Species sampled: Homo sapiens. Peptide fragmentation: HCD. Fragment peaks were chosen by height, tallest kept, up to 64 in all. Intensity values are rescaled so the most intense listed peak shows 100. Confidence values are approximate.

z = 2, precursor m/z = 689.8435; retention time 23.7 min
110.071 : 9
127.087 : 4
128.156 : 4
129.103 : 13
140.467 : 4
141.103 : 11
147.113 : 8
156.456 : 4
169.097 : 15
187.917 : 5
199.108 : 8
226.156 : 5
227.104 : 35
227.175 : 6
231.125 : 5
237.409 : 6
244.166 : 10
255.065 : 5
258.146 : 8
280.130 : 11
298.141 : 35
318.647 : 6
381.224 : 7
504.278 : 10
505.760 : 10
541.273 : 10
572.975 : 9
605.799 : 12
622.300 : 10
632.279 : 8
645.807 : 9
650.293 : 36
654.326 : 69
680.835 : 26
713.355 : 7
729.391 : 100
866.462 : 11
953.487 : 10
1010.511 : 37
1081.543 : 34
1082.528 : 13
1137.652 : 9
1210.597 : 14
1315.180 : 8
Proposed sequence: APEAGSHPQQTQK
Conf.: 99%
Alternatives: none found
Calculated monoisotopic mass: 1377.6637 Da
Intensity explained: 83%
Protein match: Torsin-1A-interacting protein 2 (TOR1AIP2, Q8NFQ8)
Location: 183-195
Taxon: Homo sapiens
Matched peaks:
110.071,immonium H
129.103,y1-H2O
141.103,a2
147.113,y1
169.097,b2
199.108,internal-PE-CO
227.104,internal-PE
258.146,y2-NH3
280.130,b3-H2O
298.141,b3
504.278,y4
505.760,y9 2+
541.273,y10 2+
605.799,y11 2+
622.300,a7
632.279,b7-H2O
645.807,y12-NH3 2+
650.293,b7
654.326,y12 2+
680.835,parent-H2O 2+
729.391,y6
866.462,y7
953.487,y8
1010.511,y9
1081.543,y10
1210.597,y11